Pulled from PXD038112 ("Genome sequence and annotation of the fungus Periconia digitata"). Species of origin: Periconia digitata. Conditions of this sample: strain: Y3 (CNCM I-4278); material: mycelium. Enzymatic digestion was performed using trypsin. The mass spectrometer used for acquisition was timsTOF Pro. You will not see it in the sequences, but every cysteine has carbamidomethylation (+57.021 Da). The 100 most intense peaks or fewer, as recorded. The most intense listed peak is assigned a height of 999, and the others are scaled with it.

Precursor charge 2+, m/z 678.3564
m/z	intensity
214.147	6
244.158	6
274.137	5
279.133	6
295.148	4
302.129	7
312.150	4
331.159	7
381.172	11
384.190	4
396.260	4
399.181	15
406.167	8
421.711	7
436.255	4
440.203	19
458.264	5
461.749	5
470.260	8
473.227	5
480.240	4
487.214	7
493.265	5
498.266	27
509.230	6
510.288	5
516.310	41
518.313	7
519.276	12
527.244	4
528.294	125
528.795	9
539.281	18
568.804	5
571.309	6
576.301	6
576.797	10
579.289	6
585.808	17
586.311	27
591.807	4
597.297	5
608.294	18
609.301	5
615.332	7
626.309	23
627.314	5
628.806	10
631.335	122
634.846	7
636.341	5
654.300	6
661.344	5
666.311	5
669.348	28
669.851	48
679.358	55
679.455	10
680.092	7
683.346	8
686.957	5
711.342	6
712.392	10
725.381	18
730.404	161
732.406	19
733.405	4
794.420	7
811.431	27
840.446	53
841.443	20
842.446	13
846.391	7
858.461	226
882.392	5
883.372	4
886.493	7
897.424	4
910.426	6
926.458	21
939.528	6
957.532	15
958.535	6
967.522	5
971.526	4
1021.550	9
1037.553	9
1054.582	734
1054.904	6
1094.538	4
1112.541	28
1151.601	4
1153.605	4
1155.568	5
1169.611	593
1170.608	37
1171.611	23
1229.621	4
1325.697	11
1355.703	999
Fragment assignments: 274.137 a(3), 302.129 b(3), 381.172 b(4)-H2O, 399.181 b(4), 470.260 y(9)-H2O++, 480.240 b(5)-H2O, 516.310 y(5), 519.276 y(10)-NH3++, 539.281 int. PVQVD, 576.301 y(11)-H2O++, 576.797 y(11)-NH3++, 608.294 b(6)-H2O, 609.301 b(6)-H2O isotope, 626.309 b(6), 627.314 b(6) isotope, 631.335 y(6), 634.846 y(12)++, 669.348 precursor-H2O++, 669.851 precursor-NH3++, 712.392 y(7)-H2O, 725.381 b(7), 730.404 y(7), 840.446 y(8)-H2O, 841.443 y(8)-H2O isotope, 842.446 y(8)-H2O 2nd isotope, 858.461 y(8), 897.424 b(9), 939.528 y(9)-H2O, 957.532 y(9), 958.535 y(9) isotope, 1037.553 y(10)-NH3, 1054.582 y(10), 1094.538 b(11)-H2O, 1112.541 b(11), 1151.601 y(11)-H2O, 1169.611 y(11), 1170.608 y(11) isotope, 1171.611 y(11) 2nd isotope, 1355.703 precursor
Candidates, best first:
1. SVDPVQVDGSKPK, 99%
Modifications: none | Chemical formula: C58H98N16O21 | Monoisotopic mass: 1354.7092 Da | Explained intensity: 84% | Bond coverage: 10 of 12 | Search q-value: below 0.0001 | From protein: Serine aminopeptidase S33 domain-containing protein (PDIGIT_LOCUS10074, A0A9W4UI44) | Location: 189-201 | Neutral mass: 1354.698 Da | Order taken from the database: S10-K11, P12-K13